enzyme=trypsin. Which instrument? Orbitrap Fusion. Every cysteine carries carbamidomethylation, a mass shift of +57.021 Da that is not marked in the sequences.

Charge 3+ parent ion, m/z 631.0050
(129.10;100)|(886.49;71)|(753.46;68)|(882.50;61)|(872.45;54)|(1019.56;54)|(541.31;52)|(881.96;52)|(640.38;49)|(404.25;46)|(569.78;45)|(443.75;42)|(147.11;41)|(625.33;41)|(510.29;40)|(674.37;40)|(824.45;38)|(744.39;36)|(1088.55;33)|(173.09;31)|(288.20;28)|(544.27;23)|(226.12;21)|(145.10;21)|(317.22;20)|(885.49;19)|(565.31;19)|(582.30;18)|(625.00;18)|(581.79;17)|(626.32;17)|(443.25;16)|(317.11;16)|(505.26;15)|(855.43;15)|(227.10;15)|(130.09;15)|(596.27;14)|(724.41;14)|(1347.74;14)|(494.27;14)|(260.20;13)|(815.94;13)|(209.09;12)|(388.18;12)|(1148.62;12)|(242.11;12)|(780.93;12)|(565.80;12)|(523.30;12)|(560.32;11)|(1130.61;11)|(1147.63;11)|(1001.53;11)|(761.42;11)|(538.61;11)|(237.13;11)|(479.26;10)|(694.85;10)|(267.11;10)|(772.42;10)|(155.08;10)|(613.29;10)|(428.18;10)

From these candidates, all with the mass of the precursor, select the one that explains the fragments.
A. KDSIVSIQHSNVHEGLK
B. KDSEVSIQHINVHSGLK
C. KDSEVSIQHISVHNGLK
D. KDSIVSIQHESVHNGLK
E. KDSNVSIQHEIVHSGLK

The answer is E, KDSNVSIQHEIVHSGLK. b and y ions that find a matching peak: 6 for A, 11 for B, 6 for C, 6 for D and 22 for E.

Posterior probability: 99%
Fragment annotation: 147.11: y_1 | 260.20: y_2 | 317.22: y_3 | 404.25: y_4 | 541.31: y_5 | 640.38: y_6 | 753.46: y_7 | 882.50: y_8 | 1019.56: y_9 | 510.29: y_9²⁺ | 1147.63: y_10 | 1347.74: y_12 | 674.37: y_12²⁺ | 780.93: y_14²⁺ | 824.45: y_15²⁺ | 881.96: y_16²⁺ | 544.27: b_5 | 744.39: b_7 | 872.45: b_8 | 505.26: b_9²⁺ | 569.78: b_10²⁺ | 626.32: b_11²⁺ | 129.10: y_1-H2O | 130.09: y_1-NH3 | 523.30: y_5-H2O | 565.31: y_10-H2O²⁺ | 565.80: y_10-NH3²⁺ | 772.42: y_14-NH3²⁺ | 815.94: y_15-NH3²⁺ | 226.12: b_2-H2O | 227.10: b_2-NH3 | 428.18: b_4-NH3 | 613.29: b_6-H2O | 855.43: b_8-NH3 | 625.00: parent-H2O³⁺ | 625.33: parent-NH3³⁺ | 237.13: int VH | 267.11: int HE | 317.11: int DSN | 388.18: int SNVS | 479.26: int HEIV | 1148.62: y_10+i